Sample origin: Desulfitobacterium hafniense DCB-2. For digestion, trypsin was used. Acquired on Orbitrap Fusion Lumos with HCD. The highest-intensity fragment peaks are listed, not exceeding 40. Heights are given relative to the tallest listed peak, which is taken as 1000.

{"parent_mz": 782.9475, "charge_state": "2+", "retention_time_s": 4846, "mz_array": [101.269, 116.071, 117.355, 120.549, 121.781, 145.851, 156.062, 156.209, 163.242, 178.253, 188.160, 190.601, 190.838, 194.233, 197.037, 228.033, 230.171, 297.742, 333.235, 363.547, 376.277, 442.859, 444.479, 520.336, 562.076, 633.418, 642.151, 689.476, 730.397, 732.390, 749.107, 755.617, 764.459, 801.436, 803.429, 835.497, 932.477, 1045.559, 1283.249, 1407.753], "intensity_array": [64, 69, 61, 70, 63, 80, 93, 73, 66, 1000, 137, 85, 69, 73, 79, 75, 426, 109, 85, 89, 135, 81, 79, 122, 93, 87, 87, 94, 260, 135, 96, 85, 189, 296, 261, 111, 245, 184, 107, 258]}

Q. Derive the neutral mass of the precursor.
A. In daltons, 1563.880, from (m/z − 1.00728) × 2.

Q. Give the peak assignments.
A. y1+ 376.277, y3+ 520.336, y4+ 633.418, y5+ 764.459, y6+ 835.497, b5+ 730.397, b6+ 801.436, b7+ 932.477, b8+ 1045.559, intact tag 230.171

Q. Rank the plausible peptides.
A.
  (tmt)-EGSNLAMISGK(tmt) (0.98)

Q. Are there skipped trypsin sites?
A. Zero.

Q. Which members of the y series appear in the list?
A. y1, y3, y4, y5 and y6.

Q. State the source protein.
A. Electron-transferring-flavoprotein dehydrogenase (Dhaf_2774, B8FX79), residues 313 to 323.

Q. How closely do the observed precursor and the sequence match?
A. m/z calculated: 782.9421. Resulting error: +6.9 ppm.